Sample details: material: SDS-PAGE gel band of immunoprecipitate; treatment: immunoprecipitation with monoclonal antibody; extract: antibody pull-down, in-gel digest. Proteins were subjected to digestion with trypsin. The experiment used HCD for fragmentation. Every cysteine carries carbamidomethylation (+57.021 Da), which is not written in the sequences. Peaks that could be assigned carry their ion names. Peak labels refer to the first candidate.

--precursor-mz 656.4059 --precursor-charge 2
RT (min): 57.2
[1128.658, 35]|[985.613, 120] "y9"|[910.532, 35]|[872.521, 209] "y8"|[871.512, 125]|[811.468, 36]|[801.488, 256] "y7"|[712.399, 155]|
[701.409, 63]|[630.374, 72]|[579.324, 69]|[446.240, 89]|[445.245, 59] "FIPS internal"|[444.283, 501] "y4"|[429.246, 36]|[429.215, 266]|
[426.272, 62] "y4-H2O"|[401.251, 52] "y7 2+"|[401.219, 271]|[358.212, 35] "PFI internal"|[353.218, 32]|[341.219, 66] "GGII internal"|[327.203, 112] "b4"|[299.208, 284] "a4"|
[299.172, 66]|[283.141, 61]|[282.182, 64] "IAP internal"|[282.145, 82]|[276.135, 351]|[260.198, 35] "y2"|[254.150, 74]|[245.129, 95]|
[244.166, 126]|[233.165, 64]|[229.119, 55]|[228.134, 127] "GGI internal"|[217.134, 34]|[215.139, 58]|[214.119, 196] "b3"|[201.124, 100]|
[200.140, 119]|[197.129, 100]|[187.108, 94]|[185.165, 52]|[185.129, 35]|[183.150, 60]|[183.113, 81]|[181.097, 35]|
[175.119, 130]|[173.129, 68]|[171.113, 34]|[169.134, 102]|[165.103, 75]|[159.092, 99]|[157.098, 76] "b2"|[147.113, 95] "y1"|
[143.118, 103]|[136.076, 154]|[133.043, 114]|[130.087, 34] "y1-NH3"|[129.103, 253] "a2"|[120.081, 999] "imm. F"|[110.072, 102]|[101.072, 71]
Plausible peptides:
1. VGGIIAPFIPSLK, almost certain, 99%
Chemical formula: C64H106N14O15
Precursor mass error: +0.8 ppm
Protein: Solute carrier family 22 member 15 (SLC22A15, Q8IZD6)
Organism: Homo sapiens
Order taken from the database: V1-G2, P7-I9, P10-S11
Apparently also in the isolation window: IASGLGLAWIVGR [z=2] - y1 175.119, b2 185.129, y5 630.374, y6 701.409, y8 871.512, y11 1128.658